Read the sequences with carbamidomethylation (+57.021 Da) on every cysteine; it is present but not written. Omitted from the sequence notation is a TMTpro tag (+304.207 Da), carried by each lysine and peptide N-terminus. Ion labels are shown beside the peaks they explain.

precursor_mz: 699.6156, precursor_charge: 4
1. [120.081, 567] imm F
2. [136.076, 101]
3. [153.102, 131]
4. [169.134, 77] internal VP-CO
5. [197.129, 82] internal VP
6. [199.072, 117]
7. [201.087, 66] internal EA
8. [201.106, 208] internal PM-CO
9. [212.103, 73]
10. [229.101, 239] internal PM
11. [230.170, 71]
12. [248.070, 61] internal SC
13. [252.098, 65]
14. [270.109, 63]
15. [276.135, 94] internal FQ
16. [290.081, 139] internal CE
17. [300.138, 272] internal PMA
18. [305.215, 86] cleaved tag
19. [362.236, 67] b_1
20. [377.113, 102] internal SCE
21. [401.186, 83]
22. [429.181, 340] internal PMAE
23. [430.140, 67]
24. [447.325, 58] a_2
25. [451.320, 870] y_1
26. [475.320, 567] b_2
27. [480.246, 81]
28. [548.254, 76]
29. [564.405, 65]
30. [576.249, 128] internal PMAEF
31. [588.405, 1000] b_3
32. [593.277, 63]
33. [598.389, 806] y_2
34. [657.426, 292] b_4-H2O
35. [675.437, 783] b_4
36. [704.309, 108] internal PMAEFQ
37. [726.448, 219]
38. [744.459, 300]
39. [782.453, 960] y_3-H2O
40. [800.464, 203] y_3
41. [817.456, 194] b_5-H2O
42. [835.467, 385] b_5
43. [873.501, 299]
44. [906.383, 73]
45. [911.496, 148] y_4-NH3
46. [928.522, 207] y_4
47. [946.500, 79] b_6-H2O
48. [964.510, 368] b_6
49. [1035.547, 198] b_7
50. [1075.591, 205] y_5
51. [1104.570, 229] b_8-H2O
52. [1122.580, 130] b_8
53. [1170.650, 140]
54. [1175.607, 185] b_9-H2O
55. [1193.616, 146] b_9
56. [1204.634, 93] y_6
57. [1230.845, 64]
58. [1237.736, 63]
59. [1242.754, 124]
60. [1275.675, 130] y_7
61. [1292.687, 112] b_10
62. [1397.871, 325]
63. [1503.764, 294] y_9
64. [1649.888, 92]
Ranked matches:
- GILSCEASAVPMAEFQW(+15.99)FK | 0.99
Precursor mass error: +0.5 ppm
Intensity explained: 80%
Protein: Opioid-binding protein/cell adhesion molecule (Opcml, P32736)
Species: Rattus norvegicus

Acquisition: Organism of origin: Rattus norvegicus. Experimental condition: material: hippocampus; time: young adult (8 weeks old at start); tmt mix: ethanol gavage and water gavage rats; fraction: 11. The peptides result from digestion with trypsin. Acquisition instrument: Q Exactive HF.